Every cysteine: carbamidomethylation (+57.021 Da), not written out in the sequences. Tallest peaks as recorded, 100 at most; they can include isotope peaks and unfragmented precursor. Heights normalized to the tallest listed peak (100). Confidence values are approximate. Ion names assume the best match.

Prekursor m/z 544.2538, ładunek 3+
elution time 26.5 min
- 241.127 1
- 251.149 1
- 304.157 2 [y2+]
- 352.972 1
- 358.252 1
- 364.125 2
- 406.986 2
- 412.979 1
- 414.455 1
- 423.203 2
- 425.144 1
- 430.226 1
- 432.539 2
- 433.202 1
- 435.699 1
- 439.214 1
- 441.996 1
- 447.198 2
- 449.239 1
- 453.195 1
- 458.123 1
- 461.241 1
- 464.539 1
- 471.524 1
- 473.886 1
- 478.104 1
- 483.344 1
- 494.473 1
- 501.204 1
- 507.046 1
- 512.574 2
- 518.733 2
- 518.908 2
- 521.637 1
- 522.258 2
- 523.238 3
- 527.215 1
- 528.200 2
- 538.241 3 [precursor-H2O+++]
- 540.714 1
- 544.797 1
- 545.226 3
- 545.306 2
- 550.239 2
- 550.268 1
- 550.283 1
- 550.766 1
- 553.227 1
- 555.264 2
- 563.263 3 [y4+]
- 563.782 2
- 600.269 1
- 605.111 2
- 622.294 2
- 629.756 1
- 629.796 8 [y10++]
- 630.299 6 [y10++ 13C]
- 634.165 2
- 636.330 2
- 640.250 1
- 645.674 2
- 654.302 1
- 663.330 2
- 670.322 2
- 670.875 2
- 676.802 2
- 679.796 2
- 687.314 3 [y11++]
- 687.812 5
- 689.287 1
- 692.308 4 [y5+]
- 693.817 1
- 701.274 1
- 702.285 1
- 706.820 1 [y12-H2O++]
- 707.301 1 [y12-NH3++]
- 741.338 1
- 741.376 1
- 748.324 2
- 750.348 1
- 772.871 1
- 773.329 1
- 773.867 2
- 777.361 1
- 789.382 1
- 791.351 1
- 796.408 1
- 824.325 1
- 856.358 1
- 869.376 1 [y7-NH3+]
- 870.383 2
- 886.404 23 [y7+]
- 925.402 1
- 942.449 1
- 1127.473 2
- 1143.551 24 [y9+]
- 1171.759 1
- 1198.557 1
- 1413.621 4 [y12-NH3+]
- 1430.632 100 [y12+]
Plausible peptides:
1) SLGDDTRPPECVER	99%
Modifications: only the fixed ones | Calculated monoisotopic mass: 1629.7417 Da | Precursor neutral mass: 1629.740 Da

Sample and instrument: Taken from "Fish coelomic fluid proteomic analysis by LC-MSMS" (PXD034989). The protease here was trypsin. Note that the instrument was timsTOF Pro.